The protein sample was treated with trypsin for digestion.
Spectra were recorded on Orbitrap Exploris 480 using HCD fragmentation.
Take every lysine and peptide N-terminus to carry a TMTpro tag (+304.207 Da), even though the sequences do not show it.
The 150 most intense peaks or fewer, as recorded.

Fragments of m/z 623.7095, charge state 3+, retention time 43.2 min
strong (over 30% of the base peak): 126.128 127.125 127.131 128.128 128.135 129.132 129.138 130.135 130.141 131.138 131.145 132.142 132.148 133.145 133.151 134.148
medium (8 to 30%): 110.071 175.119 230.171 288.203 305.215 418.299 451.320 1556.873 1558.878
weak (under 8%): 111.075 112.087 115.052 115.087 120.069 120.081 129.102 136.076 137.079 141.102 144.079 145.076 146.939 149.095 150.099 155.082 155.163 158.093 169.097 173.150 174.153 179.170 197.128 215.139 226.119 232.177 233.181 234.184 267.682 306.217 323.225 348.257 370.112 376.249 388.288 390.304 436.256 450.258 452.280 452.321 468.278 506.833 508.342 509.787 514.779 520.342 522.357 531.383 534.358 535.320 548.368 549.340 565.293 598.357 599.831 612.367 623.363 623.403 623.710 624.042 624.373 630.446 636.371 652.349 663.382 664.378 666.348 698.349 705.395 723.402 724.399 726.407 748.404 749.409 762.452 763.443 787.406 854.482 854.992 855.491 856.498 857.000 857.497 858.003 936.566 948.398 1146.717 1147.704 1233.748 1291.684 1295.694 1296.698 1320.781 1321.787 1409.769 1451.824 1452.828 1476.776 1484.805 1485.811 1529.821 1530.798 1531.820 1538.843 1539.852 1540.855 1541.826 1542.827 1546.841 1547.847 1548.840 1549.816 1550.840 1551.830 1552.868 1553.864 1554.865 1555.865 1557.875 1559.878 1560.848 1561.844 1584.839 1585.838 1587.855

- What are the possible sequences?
  IMSSPLSKELR - almost certain

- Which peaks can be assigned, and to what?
  Imm-R-NH3 112.087
reporter 126.128
reporter 127.125
reporter 127.131
reporter 128.128
reporter 128.135
reporter 129.132
reporter 129.138
reporter 130.135
reporter 130.141
reporter 131.138
reporter 131.145
reporter 132.142
reporter 132.148
reporter 133.145
reporter 133.151
reporter 134.148
y1-NH3 158.093
y1 175.119
y2 288.203
intact tag 305.215
intact tag iso1 306.217
a1 390.304
b1 418.299
b2 549.340
p+++ 623.710
p+++ iso1 624.042
p+++ iso2 624.373
b3 636.371
b4-H2O 705.395
b4 723.402
b4 iso1 724.399
y7 1146.717
y8 1233.748
y9 1320.781
y9 iso1 1321.787
y10 1451.824
y10 iso1 1452.828

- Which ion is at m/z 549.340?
  The ion b2 gives the peak at m/z 549.340; it corresponds to the first 2 residues (IM), charge 1+.

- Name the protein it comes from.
  Ribosomal protein uL24-like (RPL26L1, Q9UNX3), residues 29 to 39; number of other genes with the same peptide: 1.

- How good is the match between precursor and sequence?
  Calculated m/z: 623.7090; error: +0.9 ppm.

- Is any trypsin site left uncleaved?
  Missed cleavage count: 1; located after K8.